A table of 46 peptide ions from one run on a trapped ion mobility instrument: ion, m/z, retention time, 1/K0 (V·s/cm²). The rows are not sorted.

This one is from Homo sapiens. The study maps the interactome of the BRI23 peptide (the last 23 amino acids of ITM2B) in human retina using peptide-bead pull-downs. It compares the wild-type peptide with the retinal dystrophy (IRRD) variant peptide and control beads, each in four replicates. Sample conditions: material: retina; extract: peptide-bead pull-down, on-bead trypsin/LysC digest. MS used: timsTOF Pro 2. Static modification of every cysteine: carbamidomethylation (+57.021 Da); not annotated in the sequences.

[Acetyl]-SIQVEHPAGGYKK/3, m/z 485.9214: 12.5 min, 1/K0 0.759
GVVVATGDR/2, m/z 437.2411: 9.0 min, 1/K0 0.786
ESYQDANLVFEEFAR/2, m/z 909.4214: 39.3 min, 1/K0 1.098
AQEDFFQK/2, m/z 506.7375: 17.9 min, 1/K0 0.826
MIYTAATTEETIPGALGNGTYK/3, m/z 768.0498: 35.8 min, 1/K0 0.922
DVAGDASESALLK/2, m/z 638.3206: 21.3 min, 1/K0 0.919
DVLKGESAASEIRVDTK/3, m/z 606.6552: 18.1 min, 1/K0 0.903
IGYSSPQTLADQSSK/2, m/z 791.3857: 17.3 min, 1/K0 1.049
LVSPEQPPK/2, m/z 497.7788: 11.0 min, 1/K0 0.806
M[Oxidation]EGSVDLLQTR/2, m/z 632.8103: 21.6 min, 1/K0 0.929
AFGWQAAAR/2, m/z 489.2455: 22.1 min, 1/K0 0.803
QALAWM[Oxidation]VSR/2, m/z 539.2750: 23.1 min, 1/K0 0.848
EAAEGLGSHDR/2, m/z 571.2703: 11.1 min, 1/K0 0.898
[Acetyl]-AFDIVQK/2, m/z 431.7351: 21.1 min, 1/K0 0.769
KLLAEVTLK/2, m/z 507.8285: 20.9 min, 1/K0 0.854
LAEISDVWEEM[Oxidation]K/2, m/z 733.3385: 36.3 min, 1/K0 0.981
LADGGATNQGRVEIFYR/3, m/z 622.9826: 23.7 min, 1/K0 0.835
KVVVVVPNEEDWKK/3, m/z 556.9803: 21.6 min, 1/K0 0.841
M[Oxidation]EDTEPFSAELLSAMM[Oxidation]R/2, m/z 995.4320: 41.4 min, 1/K0 1.166
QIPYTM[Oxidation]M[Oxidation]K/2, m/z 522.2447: 11.9 min, 1/K0 0.837
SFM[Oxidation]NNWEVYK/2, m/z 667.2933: 25.9 min, 1/K0 0.951
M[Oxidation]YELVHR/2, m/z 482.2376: 11.5 min, 1/K0 0.806
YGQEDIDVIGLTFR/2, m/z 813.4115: 38.8 min, 1/K0 1.056
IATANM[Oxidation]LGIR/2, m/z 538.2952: 18.6 min, 1/K0 0.832
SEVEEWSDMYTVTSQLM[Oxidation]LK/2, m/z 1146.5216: 40.9 min, 1/K0 1.230
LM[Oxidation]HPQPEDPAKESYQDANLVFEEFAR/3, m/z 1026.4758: 38.0 min, 1/K0 1.041
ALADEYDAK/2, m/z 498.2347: 11.2 min, 1/K0 0.805
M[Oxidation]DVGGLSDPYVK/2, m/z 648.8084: 26.9 min, 1/K0 0.930
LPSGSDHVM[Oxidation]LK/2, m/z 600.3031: 12.1 min, 1/K0 0.883
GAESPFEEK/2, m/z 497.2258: 12.5 min, 1/K0 0.797
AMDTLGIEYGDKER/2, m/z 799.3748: 21.2 min, 1/K0 1.127
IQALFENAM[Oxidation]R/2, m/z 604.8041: 23.1 min, 1/K0 0.894
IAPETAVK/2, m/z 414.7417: 9.1 min, 1/K0 0.767
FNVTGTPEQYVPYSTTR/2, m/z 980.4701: 30.1 min, 1/K0 1.136
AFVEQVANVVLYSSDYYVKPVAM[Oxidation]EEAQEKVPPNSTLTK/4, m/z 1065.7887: 41.8 min, 1/K0 1.103
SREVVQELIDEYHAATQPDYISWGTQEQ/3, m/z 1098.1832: 41.4 min, 1/K0 1.093
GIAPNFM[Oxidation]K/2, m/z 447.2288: 16.4 min, 1/K0 0.777
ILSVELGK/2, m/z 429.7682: 23.0 min, 1/K0 0.780
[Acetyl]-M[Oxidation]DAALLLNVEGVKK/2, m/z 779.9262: 36.4 min, 1/K0 1.099
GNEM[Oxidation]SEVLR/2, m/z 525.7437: 18.8 min, 1/K0 0.825
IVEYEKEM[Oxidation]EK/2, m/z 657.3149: 12.4 min, 1/K0 0.964
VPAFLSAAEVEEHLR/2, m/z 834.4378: 36.2 min, 1/K0 1.155
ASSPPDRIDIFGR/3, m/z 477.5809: 27.2 min, 1/K0 0.796
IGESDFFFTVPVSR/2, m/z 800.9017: 40.1 min, 1/K0 1.034
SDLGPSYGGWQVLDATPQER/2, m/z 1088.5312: 34.6 min, 1/K0 1.210
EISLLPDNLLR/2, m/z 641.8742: 39.5 min, 1/K0 0.982